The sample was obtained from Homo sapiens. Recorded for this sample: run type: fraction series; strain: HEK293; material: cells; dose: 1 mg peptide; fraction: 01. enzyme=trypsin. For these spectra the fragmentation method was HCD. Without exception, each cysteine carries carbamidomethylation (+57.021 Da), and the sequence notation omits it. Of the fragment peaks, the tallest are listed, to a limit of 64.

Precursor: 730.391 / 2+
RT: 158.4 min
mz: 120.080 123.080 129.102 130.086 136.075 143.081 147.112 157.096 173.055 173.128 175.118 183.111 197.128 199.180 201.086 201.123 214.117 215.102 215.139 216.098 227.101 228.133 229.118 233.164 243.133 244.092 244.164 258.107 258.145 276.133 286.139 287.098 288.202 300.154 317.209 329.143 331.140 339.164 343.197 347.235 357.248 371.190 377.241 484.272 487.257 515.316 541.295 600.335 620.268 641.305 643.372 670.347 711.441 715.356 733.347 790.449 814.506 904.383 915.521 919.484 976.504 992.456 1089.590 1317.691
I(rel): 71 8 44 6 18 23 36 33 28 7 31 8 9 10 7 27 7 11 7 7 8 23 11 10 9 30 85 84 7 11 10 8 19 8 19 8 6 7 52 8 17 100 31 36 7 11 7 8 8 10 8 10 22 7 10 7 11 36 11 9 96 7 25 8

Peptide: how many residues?
13 residues.

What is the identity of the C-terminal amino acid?
Lysine, i.e. K.

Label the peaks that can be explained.
* 147.112 = y1+
* 244.164 = y2+
* 357.248 = y3+
* 515.316 = y5+
* 643.372 = y6+
* 790.449 = y7+
* 919.484 = y8+
* 976.504 = y9+
* 1089.590 = y10+
* 1317.691 = y12+
* 143.081 = b1+
* 258.107 = b2+
* 371.190 = b3+
* 484.272 = b4+
* 541.295 = b5+
* 129.102 = y1-H2O+
* 130.086 = y1-NH3+
* 343.197 = a3+
* 201.123 = int. DL-CO
* 216.098 = int. QS
* 229.118 = int. DL
* 276.133 = int. FQ
* 300.154 = int. LGE
* 120.080 = imm F

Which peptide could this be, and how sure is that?
(carb)-VDLLGEFQSALPK
How sure: confident

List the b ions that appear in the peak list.
b1, b2, b3, b4 and b5.

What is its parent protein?
Interferon-stimulated 20 kDa exonuclease-like 2 (ISG20L2, Q9H9L3), residues 116 to 128.